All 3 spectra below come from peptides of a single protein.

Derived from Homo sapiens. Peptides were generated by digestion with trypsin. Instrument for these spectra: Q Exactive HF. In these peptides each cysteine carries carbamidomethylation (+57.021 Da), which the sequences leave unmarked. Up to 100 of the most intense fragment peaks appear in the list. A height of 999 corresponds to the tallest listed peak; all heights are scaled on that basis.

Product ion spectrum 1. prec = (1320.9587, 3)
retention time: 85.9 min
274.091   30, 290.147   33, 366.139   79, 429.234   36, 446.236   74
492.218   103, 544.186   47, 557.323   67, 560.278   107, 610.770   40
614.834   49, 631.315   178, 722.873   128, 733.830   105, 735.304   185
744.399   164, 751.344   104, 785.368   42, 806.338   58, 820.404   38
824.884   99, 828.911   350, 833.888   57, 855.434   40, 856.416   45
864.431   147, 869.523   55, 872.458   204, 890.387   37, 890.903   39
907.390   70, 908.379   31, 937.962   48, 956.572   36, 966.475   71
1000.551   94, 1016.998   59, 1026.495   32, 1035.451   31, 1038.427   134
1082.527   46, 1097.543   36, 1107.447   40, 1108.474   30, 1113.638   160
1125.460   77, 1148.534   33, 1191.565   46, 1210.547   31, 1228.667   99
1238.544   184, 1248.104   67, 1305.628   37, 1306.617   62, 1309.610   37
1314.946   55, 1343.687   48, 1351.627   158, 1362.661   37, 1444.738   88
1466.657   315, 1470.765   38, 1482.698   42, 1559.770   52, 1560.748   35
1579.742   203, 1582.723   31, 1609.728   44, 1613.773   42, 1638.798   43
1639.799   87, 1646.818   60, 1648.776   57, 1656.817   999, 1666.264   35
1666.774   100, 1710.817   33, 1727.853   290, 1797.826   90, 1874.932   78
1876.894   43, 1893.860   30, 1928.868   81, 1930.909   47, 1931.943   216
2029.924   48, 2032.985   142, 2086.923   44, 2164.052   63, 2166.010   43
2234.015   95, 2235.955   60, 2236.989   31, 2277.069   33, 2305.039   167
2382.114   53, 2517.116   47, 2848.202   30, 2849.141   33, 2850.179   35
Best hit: YRGDQDATMSILDISMMTGFAPDTDDLKQLANGVDR
Confidence: 0.99
What each peak is:
1656.817 → y15+
828.911 → y15++
1466.657 → b13+
1727.853 → y16+
1931.943 → y18+
872.458 → y8+
1579.742 → b14+
735.304 → b6+
1238.544 → b11+
631.315 → y6+
2305.039 → b21+
744.399 → y7+
1113.638 → y10+
1351.627 → b12+
864.431 → y16++
2032.985 → y19+
1038.427 → b9+
722.873 → y13++
560.278 → y5+
733.830 → b13++
492.218 → b4+
1666.774 → b15+
824.884 → b15-H2O++
1228.667 → y11+
2234.015 → b20+
1000.551 → y9+
1797.826 → b16+
1444.738 → y13+
1639.799 → y15-NH3+
1928.868 → b17+
1874.932 → y17+
1125.460 → b10+
446.236 → y4+
966.475 → y18++
907.390 → b8+
1248.104 → y23++
557.323 → y10++
2164.052 → y20+
1016.998 → y19++
806.338 → b7+
833.888 → b15++
1648.776 → b15-H2O+
1314.946 → precursor-H2O+++
2382.114 → y22+
1559.770 → y14+
614.834 → y11++
1343.687 → y12+
2029.924 → b18+
937.962 → y17++
544.186 → internal PDTDD
2517.116 → b23+
1082.527 → y20++
1191.565 → y22++
2086.923 → b19+
1638.798 → y15-H2O+
1613.773 → y30++
855.434 → y8-NH3+
610.770 → b11-H2O++
1107.447 → b10-H2O+
890.903 → b16-NH3++
820.404 → y15-NH3++
1305.628 → y24++
429.234 → internal SILD
2277.069 → y21-H2O+
290.147 → y2+
1710.817 → y16-NH3+
1035.451 → b19-NH3++
1210.547 → a11+
1893.860 → b35++
2848.202 → b26+

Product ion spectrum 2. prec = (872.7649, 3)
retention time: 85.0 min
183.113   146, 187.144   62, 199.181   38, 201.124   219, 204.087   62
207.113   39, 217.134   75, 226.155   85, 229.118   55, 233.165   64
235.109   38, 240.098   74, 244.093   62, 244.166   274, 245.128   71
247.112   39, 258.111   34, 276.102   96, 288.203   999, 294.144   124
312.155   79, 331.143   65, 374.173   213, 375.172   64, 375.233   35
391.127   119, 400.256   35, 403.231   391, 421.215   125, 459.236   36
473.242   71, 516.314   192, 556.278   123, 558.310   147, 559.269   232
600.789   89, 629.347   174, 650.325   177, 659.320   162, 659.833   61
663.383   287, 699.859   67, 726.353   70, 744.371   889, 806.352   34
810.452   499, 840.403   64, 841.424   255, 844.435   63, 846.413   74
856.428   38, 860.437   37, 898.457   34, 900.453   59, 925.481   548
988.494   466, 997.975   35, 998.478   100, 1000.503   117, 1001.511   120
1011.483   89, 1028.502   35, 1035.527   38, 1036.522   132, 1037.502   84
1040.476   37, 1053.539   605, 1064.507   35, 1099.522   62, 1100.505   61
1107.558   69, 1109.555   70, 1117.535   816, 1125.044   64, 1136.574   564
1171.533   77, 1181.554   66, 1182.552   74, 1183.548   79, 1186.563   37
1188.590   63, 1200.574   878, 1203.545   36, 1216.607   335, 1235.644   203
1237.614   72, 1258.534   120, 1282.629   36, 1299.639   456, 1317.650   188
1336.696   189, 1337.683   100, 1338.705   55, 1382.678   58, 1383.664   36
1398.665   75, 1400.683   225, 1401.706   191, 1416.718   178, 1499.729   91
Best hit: KGICVADPFEVTVM(ox)QDFFIDLR
Confidence: 0.99
What each peak is:
288.203 → y2+
744.371 → b7+
1200.574 → y9+
1117.535 → b10+
1053.539 → y8+
1136.574 → y9-CH4SO+
925.481 → y7+
810.452 → y6+
988.494 → b9+
1299.639 → y10+
403.231 → y3+
1216.607 → b11+
663.383 → y5+
841.424 → b8+
559.269 → b10++
1400.683 → y11+
201.124 → internal VT
374.173 → internal PFE
1235.644 → y10-CH4SO+
516.314 → y4+
1336.696 → y11-CH4SO+
1317.650 → b12+
1416.718 → b13+
650.325 → y10++
629.347 → b6+
558.310 → b5+
183.113 → internal VT-H2O
421.215 → b8++
391.127 → internal M(ox)QD
276.102 → internal M(ox)Q
600.789 → y9++
1183.548 → y9-NH3+
217.134 → internal PF-CO
846.413 → b15++
1182.552 → y9-H2O+
473.242 → internal PFEV
245.128 → internal PF
726.353 → b7-H2O+
699.859 → b13-H2O++
331.143 → internal GIC
375.172 → internal VM(ox)Q
244.093 → internal QD
1099.522 → b10-H2O+
1100.505 → b10-NH3+
1382.678 → y11-H2O+
229.118 → internal EV
247.112 → internal VM(ox)
1035.527 → y8-H2O+
459.236 → b4+
1383.664 → y11-NH3+

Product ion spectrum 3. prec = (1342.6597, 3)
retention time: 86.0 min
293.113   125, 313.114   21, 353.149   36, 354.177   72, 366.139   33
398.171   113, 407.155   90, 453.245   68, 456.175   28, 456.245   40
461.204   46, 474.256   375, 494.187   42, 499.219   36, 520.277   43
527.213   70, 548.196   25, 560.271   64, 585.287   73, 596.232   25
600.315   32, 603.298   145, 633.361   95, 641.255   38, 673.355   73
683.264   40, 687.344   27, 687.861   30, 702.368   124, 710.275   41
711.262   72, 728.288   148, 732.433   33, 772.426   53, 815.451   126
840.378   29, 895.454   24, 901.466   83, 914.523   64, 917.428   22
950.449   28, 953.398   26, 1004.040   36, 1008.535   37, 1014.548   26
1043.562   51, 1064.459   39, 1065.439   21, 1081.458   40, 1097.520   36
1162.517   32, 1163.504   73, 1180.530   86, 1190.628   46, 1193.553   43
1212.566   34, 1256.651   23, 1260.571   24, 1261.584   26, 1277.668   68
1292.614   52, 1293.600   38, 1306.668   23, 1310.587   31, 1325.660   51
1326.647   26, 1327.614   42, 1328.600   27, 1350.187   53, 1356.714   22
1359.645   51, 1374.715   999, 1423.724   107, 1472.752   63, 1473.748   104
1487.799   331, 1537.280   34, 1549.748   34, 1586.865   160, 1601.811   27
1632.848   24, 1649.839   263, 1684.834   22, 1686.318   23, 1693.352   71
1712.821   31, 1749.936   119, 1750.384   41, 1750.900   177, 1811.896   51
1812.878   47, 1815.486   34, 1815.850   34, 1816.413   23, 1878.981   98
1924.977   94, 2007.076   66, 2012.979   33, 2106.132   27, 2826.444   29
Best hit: AYYENSPQQVFSTEFEVKEYVLPSFEVIVEPTEK
Confidence: 0.99
What each peak is:
1374.715 → y12+
474.256 → y4+
1487.799 → y13+
1649.839 → y28++
1586.865 → y14+
728.288 → b6+
603.298 → y5+
815.451 → y7+
293.113 → internal YE
702.368 → y6+
1749.936 → y15+
398.171 → b3+
1423.724 → y24++
1878.981 → y16+
407.155 → internal YEN
1180.530 → b10+
1163.504 → b10-NH3+
673.355 → internal PSFEVI
585.287 → y5-H2O+
354.177 → internal PQQ
711.262 → b6-NH3+
1693.352 → y29++
527.213 → b4+
1277.668 → y11+
453.245 → internal PQQV
2007.076 → y17+
560.271 → internal PSFEV
914.523 → y8+
1350.187 → y23++
1043.562 → y9+
1190.628 → y10+
461.204 → internal PSFE
520.277 → internal VKEY
494.187 → internal YENS
1750.384 → y30++
710.275 → b6-H2O+
456.245 → y4-H2O+
1081.458 → b9+
641.255 → b5+
499.219 → a4+
1004.040 → y17++
1537.280 → y26++
600.315 → internal PQQVF
1162.517 → b10-H2O+
687.861 → y12++
456.175 → internal YYE
2106.132 → y18+
687.344 → internal PQQVFS
1261.584 → b21-NH3++
953.398 → b8+
1306.668 → y22++
1356.714 → y12-H2O+
1684.834 → y29-NH3++

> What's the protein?
Complement C3 (C3, P01024).